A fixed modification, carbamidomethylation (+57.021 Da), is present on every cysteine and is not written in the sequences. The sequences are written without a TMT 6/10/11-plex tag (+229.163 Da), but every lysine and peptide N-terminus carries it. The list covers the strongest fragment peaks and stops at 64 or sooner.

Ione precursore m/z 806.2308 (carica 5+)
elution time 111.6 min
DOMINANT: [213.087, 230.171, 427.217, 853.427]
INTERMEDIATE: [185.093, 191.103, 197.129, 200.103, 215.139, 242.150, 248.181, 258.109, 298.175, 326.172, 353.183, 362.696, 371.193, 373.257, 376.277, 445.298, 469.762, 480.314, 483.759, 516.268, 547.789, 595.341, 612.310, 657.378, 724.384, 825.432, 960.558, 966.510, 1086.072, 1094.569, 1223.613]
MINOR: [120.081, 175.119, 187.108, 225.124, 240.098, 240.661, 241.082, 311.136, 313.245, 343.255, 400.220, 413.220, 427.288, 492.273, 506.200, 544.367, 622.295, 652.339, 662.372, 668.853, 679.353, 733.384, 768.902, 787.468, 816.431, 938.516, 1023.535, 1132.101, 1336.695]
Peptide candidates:
* LHDEEIQELQAQIQEQHVQIDVDVSKPDLTA - strong
Mods: only the fixed ones
Molecular formula: C169[13C]8H286N44[15N]2O60
Intensity explained: 78%
Backbone bonds with an ion: 12 of 30
From protein: Vimentin (Vim, P20152)
Residues the ladder does not order: Q10-V24, S25-K26, P27-L29, T30-A31
Identified fragments: whole tag = 230.171, b5++ = 427.217, b5 = 853.427, int PD = 213.087, b8++ = 612.310, b6 = 966.510, b7++ = 547.789, b4++ = 362.696, int PDL = 326.172, b3 = 595.341, y2 = 191.103, b6++ = 483.759, int QE = 258.109, y5 = 516.268, b3++ = 298.175, int SK = 445.298, int EIQ = 371.193, int IQ = 242.150, int PD-CO = 185.093, y7 = 960.558, b4 = 724.384, b8 = 1223.613, int LT = 215.139, int SKPD = 657.378, b7 = 1094.569, b2 = 480.314, int QA = 200.103, int LT-H2O = 197.129, a5 = 825.432, int EIQ-H2O = 353.183, b1 = 343.255, b9++ = 668.853, int SK-H2O = 427.288, a6 = 938.516, int VS = 187.108, int VSK = 544.367, int QE-H2O = 240.098, b9 = 1336.695, b2++ = 240.661

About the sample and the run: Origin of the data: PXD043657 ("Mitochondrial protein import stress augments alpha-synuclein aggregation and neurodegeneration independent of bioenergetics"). This one is from Mus musculus. Recorded for this sample: material: spinal cord, Triton X-100 insoluble fraction; extract: 0.5% Triton X-100 insoluble fraction. The proteins were cleaved with trypsin. Analysis was carried out on Orbitrap Fusion Lumos.